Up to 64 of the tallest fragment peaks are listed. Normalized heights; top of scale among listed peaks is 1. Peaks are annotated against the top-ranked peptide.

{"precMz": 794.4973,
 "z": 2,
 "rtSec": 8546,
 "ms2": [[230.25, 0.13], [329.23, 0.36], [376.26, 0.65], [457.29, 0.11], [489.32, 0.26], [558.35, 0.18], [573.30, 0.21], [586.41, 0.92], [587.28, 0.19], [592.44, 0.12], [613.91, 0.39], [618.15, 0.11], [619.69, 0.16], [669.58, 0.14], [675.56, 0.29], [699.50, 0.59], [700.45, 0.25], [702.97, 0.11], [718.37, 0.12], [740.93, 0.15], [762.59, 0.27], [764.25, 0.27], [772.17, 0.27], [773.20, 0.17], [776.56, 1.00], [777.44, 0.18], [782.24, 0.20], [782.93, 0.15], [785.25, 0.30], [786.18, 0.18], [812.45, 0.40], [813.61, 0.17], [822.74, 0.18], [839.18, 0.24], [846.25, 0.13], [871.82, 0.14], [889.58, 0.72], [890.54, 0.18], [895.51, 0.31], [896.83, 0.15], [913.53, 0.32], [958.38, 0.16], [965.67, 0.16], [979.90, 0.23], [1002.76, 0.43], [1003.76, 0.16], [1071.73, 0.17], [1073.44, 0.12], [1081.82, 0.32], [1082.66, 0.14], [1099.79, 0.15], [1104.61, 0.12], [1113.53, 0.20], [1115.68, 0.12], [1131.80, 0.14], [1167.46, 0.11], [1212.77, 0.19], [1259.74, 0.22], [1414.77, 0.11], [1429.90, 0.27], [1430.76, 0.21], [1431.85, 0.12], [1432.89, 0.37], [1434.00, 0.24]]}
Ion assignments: 376.26 is y1 +K[TMT6plex], 489.32 is y2 +L, 675.56 is y3 +W, 776.56 is y4 +T, 889.58 is y5 +I, 1002.76 is y6 +I, 1131.80 is y7 +E, 1259.74 is y8 +Q, 329.23 is b1 +[TMT6plex]-V, 457.29 is b2 +Q, 586.41 is b3 +E, 699.50 is b4 +I, 812.45 is b5 +I, 913.53 is b6 +T, 1099.79 is b7 +W, 1212.77 is b8 +L, 895.51 is b6-H2O, 558.35 is a3, 587.28 is b3 isotope, 700.45 is b4 isotope, 777.44 is y4 isotope, 813.61 is b5 isotope, 890.54 is y5 isotope, 1003.76 is y6 isotope
Potential peptides:
  [TMT6plex]-VQEIITWLK[TMT6plex] [0.99]
Modifications: a TMT 6/10/11-plex tag on the N-terminus and a TMT 6/10/11-plex tag on K9
Chemical formula: C70[13C]8H128N14[15N]2O18
Intensity explained: 53%
Bonds covered: 8 of 8
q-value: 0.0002
Protein's organism: Homo sapiens
Neutral mass: 1586.980 Da

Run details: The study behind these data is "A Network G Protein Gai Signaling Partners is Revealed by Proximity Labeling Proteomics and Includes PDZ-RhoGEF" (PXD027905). Organism of origin: Homo sapiens. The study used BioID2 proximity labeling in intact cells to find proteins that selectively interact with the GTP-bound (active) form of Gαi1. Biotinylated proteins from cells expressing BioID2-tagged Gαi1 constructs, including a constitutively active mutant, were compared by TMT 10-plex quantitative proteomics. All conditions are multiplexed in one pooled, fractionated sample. The peptides come from proteins digested with trypsin. Run on Orbitrap Fusion, fragmented with CID. Fragments were measured at unit resolution, so match them within 0.5 m/z.